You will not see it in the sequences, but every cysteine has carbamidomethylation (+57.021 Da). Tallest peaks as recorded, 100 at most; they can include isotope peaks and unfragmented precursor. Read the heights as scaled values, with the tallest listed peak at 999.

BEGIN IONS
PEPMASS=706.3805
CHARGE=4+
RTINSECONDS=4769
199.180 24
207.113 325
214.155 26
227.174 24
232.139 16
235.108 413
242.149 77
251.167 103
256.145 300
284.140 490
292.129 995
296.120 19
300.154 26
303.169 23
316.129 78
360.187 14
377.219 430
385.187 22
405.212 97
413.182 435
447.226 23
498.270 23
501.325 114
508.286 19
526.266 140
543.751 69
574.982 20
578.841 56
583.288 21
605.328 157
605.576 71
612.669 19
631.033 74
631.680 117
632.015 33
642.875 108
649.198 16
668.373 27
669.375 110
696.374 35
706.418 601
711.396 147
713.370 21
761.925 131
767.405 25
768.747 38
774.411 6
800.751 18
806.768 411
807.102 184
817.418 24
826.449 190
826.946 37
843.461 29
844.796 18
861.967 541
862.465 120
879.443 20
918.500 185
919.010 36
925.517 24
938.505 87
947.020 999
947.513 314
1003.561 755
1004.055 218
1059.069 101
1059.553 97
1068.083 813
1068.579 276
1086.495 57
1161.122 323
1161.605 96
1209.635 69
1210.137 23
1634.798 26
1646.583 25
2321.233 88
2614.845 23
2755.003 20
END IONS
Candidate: YAGLPWELGLAETHQTLVLNDLRGR
Match probability: 0.99
Runners-up: none
Elemental formula: C127H200N36O37 | Theoretical neutral mass: 2821.4875 Da | Mass error: +1.9 ppm | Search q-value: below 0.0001 | Protein: Glutamate synthase [NADH] (SMACR_02431, A0A8S8ZNE8) | Taxon: Sordaria macrospora | Measured neutral mass: 2821.493 Da | Order taken from the database: Y1-A2, T16-D21, L22-R23, G24-R25
Peak assignments: 947.020 y17^2, 292.129 b3, 1068.083 y19^2, 1003.561 y18^2, 861.967 y15^2, 284.140 internal PW, 413.182 internal PWE, 377.219 a4, 235.108 b2, 806.768 y21^3, 207.113 a2, 1161.122 y20^2, 947.513 y17^2 M+1, 256.145 internal PW-28, 1068.579 y19^2 M+1, 1004.055 y18^2 M+1, 826.449 y14^2, 918.500 y16^2, 807.102 y21^3 M+1, 711.396 y12^2, 526.266 internal LPWE, 761.925 y13^2, 862.465 y15^2 M+1, 631.680 y17^3, 501.325 y4, 669.375 y18^3, 642.875 y11^2, 251.167 y4^2, 1059.069 y19-18^2, 1059.553 y19-17^2, 405.212 b4, 1161.605 b21^2, 2321.233 y20, 938.505 y17-17^2, 316.129 internal WE, 242.149 internal AGL, 1209.635 y21^2, 578.841 y10^2, 826.946 y14^2 M+1, 919.010 y16^2 M+1, 696.374 internal PWELGL, 632.015 y17^3 M+1, 300.154 internal ELG, 925.517 y8-17, 1210.137 y21^2 M+1, 713.370 y6-17, 583.288 internal PWELG, 574.982 y15^3, 612.669 y16^3, 508.286 y13^3, 232.139 y2, 774.411 y20^3

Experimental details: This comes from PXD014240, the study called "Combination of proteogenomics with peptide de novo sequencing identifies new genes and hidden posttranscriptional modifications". Source species: Sordaria macrospora. Experimental condition: strain: R19027 (wild type); genotype: wild type; genome: PRJNA391581; material: mycelium; time: 7 days; medium: BMM liquid medium; method: trypsin digestion, pH 8. The protein sample was treated with trypsin for digestion.